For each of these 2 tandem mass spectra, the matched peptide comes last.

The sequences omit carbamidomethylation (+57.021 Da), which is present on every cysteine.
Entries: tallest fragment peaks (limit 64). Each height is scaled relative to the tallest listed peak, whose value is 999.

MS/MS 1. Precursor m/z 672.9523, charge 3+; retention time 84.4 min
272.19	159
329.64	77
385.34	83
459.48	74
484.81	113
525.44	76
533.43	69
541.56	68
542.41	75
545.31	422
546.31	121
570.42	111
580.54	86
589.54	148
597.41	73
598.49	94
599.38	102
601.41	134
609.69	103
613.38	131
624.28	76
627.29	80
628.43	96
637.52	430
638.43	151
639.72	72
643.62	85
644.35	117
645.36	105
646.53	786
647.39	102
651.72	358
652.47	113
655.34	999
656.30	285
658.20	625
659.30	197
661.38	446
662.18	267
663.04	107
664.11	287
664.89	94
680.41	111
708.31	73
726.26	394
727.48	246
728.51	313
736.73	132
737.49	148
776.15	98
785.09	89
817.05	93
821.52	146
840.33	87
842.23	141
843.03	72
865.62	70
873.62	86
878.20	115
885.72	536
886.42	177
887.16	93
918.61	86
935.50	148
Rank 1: GDM[Oxidation]M[Oxidation]CVNQNGGYLCIPR
Reliability: very strong
Modifications: oxidation on M3 and oxidation on M4
Calculated mass: 2015.8322 Da
Mass error: +1.4 ppm
Intensity explained: 38%
Fragment ions:
272.19	159	y2
329.64	77	y5^2+
385.34	83	y3
459.48	74	n/a
484.81	113	b8^2+
525.44	76	y9^2+
533.43	69	n/a
541.56	68	b9^2+
542.41	75	n/a
545.31	422	y4
546.31	121	y4 iso1
570.42	111	b10^2+
580.54	86	n/a
589.54	148	y10^2+
597.41	73	n/a
598.49	94	n/a
599.38	102	n/a
601.41	134	n/a
609.69	103	n/a
613.38	131	n/a
624.28	76	n/a
627.29	80	b5
628.43	96	n/a
637.52	430	n/a
638.43	151	n/a
639.72	72	n/a
643.62	85	n/a
644.35	117	n/a
645.36	105	n/a
646.53	786	y11^2+
647.39	102	n/a
651.72	358	n/a
652.47	113	n/a
655.34	999	n/a
656.30	285	n/a
658.20	625	y5
659.30	197	y5 iso1
661.38	446	n/a
662.18	267	n/a
663.04	107	n/a
664.11	287	n/a
664.89	94	n/a
680.41	111	b12^2+
708.31	73	b6-H2O
726.26	394	b6
727.48	246	n/a
728.51	313	n/a
736.73	132	b13^2+
737.49	148	n/a
776.15	98	y13^2+
785.09	89	n/a
817.05	93	b14^2+
821.52	146	y6
840.33	87	b7
842.23	141	n/a
843.03	72	n/a
865.62	70	n/a
873.62	86	b15^2+
878.20	115	n/a
885.72	536	n/a
886.42	177	n/a
887.16	93	n/a
918.61	86	n/a
935.50	148	y8

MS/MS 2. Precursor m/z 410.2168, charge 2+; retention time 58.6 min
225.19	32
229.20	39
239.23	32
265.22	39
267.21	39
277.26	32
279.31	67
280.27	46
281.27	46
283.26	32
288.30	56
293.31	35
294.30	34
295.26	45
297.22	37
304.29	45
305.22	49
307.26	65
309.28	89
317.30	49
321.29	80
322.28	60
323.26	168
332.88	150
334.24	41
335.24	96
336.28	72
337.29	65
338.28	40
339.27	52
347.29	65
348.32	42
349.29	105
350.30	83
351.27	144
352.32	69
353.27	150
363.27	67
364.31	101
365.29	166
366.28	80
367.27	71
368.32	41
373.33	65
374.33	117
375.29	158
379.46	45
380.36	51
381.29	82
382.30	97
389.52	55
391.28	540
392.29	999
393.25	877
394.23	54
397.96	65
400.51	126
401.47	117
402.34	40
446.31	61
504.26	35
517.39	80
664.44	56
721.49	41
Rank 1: M[Oxidation]ARAAGAR
Reliability: strong
Modifications: oxidation on M1
Calculated mass: 818.4181 Da
Mass error: +1.1 ppm
Intensity explained: 10%
Fragment ions:
225.19	32	n/a
229.20	39	n/a
239.23	32	n/a
265.22	39	n/a
267.21	39	n/a
277.26	32	n/a
279.31	67	n/a
280.27	46	n/a
281.27	46	n/a
283.26	32	n/a
288.30	56	n/a
293.31	35	n/a
294.30	34	n/a
295.26	45	n/a
297.22	37	n/a
304.29	45	n/a
305.22	49	n/a
307.26	65	n/a
309.28	89	n/a
317.30	49	n/a
321.29	80	n/a
322.28	60	n/a
323.26	168	b7^2+
332.88	150	n/a
334.24	41	n/a
335.24	96	n/a
336.28	72	n/a
337.29	65	n/a
338.28	40	n/a
339.27	52	n/a
347.29	65	a3
348.32	42	n/a
349.29	105	n/a
350.30	83	n/a
351.27	144	n/a
352.32	69	n/a
353.27	150	n/a
363.27	67	n/a
364.31	101	n/a
365.29	166	n/a
366.28	80	n/a
367.27	71	n/a
368.32	41	n/a
373.33	65	n/a
374.33	117	y4
375.29	158	b3
379.46	45	n/a
380.36	51	n/a
381.29	82	n/a
382.30	97	n/a
389.52	55	n/a
391.28	540	n/a
392.29	999	n/a
393.25	877	n/a
394.23	54	n/a
397.96	65	n/a
400.51	126	n/a
401.47	117	n/a
402.34	40	n/a
446.31	61	b4
504.26	35	n/a
517.39	80	b5
664.44	56	n/a
721.49	41	n/a

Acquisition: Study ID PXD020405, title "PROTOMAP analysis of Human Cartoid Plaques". Sample species: Homo sapiens. The study compares the proteome of ruptured (ulcerated) regions of human carotid atherosclerotic plaques with stable plaque tissue from the same specimens, using the PROTOMAP approach. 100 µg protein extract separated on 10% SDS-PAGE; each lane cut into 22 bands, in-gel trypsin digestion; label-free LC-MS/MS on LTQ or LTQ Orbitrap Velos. The protein sample was treated with trypsin for digestion. Frag. method: CID. The fragment scans are low resolution (about ±0.5 m/z).